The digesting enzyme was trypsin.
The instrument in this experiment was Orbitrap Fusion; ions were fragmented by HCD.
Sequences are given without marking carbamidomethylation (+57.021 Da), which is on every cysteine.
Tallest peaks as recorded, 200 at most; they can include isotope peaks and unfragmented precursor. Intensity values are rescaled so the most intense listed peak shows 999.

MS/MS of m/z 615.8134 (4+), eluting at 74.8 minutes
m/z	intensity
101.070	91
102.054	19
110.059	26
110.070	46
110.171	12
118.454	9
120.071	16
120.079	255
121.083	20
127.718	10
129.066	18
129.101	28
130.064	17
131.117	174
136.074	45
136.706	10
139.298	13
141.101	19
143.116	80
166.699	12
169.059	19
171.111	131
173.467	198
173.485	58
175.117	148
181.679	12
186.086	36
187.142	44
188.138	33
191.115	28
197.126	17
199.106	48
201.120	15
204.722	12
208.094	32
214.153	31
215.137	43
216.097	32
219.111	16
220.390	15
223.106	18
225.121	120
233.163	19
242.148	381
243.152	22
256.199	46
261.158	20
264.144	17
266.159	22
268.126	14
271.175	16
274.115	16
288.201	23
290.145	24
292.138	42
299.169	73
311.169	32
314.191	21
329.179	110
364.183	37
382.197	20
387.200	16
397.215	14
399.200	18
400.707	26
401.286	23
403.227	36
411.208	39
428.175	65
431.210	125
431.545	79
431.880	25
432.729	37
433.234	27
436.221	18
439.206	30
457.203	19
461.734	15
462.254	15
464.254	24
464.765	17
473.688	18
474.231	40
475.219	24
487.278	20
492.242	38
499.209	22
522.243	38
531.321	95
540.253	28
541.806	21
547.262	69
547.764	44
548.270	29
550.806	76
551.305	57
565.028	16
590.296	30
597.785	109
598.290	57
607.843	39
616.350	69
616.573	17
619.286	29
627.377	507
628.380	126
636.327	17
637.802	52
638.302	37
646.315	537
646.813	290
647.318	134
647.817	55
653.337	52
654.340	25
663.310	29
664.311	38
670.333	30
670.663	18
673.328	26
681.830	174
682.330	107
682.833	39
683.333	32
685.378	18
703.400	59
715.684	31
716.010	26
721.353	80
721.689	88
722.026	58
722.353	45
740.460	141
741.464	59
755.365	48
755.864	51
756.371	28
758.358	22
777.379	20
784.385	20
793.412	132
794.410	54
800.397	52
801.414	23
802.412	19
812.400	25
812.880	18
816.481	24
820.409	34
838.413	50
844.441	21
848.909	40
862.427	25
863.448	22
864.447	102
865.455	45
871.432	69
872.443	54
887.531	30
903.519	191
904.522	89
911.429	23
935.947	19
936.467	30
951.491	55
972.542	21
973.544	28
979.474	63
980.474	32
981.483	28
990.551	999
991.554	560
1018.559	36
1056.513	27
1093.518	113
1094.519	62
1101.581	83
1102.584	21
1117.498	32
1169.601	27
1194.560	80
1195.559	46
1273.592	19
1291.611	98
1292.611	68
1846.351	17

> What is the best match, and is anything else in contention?
LGQPGHFTLFAPTNDAFDKLDR - confident, 99%

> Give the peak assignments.
101.07  immonium Q
110.07  immonium H
120.08  immonium F
121.08  immonium F iso1
143.12  a2
171.11  b2
175.12  y1
271.18  a3
290.15  y2
292.14  int(PGH)
299.17  b3
397.22  y6++
403.23  y3
428.18  int(PTND)
431.21  y11+++
431.55  y11+++ iso1
431.88  y11+++ iso2
432.73  y7++
433.23  y7++ iso1
439.21  int(PGHF)
499.21  int(PTNDA)
531.32  y4
540.25  int(PGHFT)
547.26  y9++
547.76  y9++ iso1
548.27  y9++ iso2
590.30  b6
597.79  y10++
598.29  y10++ iso1
637.80  y11-NH3++
638.30  y11-NH3++ iso1
646.32  y11++
646.81  y11++ iso1
647.32  y11++ iso2
647.82  y11++ iso3
653.34  int(PGHFTL)
654.34  int(PGHFTL) iso1
681.83  y12++
682.33  y12++ iso1
682.83  y12++ iso2
683.33  y12++ iso3
721.35  y19+++
721.69  y19+++ iso1
722.03  y19+++ iso2
755.37  y13++
755.86  y13++ iso1
756.37  y13++ iso2
793.41  y6
794.41  y6 iso1
820.41  b8-H2O
838.41  b8
862.43  y15++
864.45  y7
865.46  y7 iso1
951.49  b9
979.47  y8
980.47  y8 iso1
981.48  y8 iso2
1093.52  y9
1094.52  y9 iso1
1169.60  b11
1194.56  y10
1195.56  y10 iso1
1291.61  y11
1292.61  y11 iso1

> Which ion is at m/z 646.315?
m/z 646.315 is y11++: the last 11 residues (PTNDAFDKLDR), charge 2+.